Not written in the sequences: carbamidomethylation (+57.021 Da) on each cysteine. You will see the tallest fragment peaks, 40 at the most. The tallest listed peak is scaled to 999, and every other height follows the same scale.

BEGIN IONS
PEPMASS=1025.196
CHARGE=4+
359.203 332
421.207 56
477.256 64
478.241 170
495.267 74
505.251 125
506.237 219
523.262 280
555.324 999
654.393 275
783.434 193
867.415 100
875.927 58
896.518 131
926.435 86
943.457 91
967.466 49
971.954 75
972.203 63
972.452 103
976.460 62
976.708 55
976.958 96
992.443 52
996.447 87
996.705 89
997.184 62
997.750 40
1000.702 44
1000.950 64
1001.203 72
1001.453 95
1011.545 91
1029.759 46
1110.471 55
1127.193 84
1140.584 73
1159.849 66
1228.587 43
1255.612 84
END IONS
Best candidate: no peptide assigned
Neutral mass: 4096.755 Da

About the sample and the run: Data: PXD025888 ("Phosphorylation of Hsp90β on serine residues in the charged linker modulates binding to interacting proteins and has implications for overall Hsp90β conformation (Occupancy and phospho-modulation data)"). The sample comes from Homo sapiens. For these measurements the instrument was Orbitrap Fusion.